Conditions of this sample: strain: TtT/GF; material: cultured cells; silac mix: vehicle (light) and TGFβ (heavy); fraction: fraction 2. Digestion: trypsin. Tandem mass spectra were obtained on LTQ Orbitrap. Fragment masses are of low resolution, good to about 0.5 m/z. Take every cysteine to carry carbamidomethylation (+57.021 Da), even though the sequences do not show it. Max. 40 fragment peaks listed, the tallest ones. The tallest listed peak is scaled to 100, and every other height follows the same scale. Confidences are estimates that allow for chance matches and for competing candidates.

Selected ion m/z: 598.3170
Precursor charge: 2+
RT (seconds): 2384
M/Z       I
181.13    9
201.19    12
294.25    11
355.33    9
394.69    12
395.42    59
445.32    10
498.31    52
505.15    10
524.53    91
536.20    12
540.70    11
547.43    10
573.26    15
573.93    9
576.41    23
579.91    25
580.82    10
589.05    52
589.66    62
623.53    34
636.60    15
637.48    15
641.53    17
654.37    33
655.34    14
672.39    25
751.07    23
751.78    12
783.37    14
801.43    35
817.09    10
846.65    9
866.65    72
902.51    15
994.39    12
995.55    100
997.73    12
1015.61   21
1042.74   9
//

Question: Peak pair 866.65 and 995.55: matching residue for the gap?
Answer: The step is 128.90; glutamate (E) has residue mass 129.04 and matches it.

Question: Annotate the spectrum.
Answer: y1+ +R[Label:13C(6)] = 181.13 | y2+ +L = 294.25 | y3+ +T = 395.42 | y4+ +E = 524.53 | y5+ +V = 623.53 | y7+ +DQ = 866.65 | y8+ +E = 995.55 | y8++ = 498.31 | b2+ +SL = 201.19 | b4+ +ED = 445.32 | b5+ +Q = 573.26 | b6+ +V = 672.39 | b7+ +E = 801.43 | b8+ +T = 902.51 | b9+ +L = 1015.61 | b6-H2O+ = 654.37 | b7-H2O+ = 783.37 | p-H2O++ = 589.66

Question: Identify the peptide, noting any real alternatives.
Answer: SLEDQVETLR[Label:13C(6)], very strong, 99%

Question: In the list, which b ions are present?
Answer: b2, b4, b5, b6, b7, b8 and b9.

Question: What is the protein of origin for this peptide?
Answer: Glucosidase 2 subunit beta (Prkcsh, O08795), residues 168 to 177.

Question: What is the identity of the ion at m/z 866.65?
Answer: At m/z 866.65: y7+, corresponding to the last 7 residues (DQVETLR), charge 1+.

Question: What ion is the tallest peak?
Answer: m/z 995.55 is due to y8+, that is, the last 8 residues (EDQVETLR), charge 1+.